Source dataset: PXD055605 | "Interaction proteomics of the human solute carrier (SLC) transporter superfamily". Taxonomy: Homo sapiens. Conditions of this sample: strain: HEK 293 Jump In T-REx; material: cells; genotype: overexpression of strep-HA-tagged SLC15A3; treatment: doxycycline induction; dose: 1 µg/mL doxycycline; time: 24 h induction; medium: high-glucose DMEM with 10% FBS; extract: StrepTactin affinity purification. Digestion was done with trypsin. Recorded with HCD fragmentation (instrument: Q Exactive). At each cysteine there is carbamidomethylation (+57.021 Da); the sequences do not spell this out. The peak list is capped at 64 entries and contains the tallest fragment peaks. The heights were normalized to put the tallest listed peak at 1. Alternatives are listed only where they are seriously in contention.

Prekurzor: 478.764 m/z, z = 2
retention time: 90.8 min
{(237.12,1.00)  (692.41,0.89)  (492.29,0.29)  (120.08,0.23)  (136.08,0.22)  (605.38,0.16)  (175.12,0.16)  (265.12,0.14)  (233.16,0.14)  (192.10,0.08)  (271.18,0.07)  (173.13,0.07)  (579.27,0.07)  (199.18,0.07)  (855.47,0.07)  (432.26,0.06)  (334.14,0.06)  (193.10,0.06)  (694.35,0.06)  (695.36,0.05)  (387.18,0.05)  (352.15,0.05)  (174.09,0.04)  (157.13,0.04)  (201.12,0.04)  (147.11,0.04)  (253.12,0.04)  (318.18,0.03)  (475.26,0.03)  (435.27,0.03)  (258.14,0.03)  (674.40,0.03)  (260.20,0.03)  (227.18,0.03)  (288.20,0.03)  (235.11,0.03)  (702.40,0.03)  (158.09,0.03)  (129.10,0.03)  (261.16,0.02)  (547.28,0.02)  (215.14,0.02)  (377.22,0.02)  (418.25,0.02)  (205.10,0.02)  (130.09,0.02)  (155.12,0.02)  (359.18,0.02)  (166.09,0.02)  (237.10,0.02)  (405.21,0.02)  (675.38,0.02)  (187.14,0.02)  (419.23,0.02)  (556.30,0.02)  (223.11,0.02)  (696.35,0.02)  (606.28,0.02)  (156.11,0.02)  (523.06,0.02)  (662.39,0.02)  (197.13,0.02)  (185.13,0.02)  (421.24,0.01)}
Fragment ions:
ion	m/z
y1	175.12
y2	288.20
y3	435.27
y4	492.29
y5	605.38
y6	692.41
y7	855.47
b2	265.12
b3	352.15
y1-NH3	158.09
y2-NH3	271.18
y3-NH3	418.25
y4-NH3	475.26
y6-H2O	674.40
y6-NH3	675.38
y7-H2O^2+	419.23
b3-H2O	334.14
a2	237.12
internal SI-CO	173.13
internal SI	201.12
internal GF	205.10
internal FL-CO	233.16
internal SIG	258.14
internal FL	261.16
internal IGF	318.18
internal SIGF	405.21
immonium F	120.08
immonium Y	136.08
Peptide call: TYSIGFLR 0.99
Modified residues: none
Theoretical neutral mass: 955.5127 Da
Matched intensity: 77%
Backbone bonds with an ion: 7 of 7
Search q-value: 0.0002
Precursor neutral mass: 955.513 Da